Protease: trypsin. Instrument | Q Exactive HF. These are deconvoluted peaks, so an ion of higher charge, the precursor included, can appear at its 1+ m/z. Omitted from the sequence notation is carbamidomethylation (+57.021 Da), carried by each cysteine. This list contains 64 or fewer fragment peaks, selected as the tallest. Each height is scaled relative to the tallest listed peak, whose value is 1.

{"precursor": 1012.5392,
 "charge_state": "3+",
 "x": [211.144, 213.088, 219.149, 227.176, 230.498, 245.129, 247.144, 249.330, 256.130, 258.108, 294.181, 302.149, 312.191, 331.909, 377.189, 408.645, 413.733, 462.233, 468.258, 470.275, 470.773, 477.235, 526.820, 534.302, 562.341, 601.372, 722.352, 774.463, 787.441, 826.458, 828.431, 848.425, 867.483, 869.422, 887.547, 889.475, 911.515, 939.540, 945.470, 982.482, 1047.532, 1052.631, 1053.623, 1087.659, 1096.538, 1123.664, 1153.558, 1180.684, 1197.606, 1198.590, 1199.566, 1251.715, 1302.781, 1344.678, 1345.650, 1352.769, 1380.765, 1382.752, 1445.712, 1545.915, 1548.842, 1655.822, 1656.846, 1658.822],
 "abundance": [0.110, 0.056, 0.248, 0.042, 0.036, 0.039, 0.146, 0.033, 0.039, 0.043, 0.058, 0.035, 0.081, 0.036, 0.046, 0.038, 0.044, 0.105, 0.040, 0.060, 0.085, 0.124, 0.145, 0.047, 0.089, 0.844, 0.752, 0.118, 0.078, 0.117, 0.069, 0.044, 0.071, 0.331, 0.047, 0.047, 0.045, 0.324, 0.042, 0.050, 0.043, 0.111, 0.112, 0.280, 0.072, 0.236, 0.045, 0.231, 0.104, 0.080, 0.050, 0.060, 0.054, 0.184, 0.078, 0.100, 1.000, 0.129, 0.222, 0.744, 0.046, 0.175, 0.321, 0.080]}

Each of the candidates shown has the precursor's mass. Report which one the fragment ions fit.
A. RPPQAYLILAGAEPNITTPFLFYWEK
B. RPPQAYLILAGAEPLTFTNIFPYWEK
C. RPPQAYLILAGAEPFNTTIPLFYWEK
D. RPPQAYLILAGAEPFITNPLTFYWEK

Best fit: B
How many b and y ions match? 14 for A, 20 for B, 14 for C and 15 for D.

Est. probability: 0.99
Peak annotations:
* 1380.765 = b13
* 722.352 = y5
* 869.422 = y6
* 939.540 = b8
* 1123.664 = b10
* 1180.684 = b11
* 1445.712 = y11
* 1344.678 = y10
* 1655.822 = y13
* 526.820 = b9++
* 826.458 = b7
* 1052.631 = b9
* 211.144 = PL internal
* 462.233 = y3
* 1197.606 = y9
* 1352.769 = a13
* 562.341 = b10++
* 312.191 = PLT internal
* 787.441 = b15-NH3++
* 1096.538 = y8
* 828.431 = y13++
* 470.275 = b8++
* 1251.715 = b12
* 294.181 = PLT-H2O internal
* 911.515 = b17-NH3++
* 413.733 = b7++
* 258.108 = GAE internal
* 227.176 = LI internal
* 245.129 = FP internal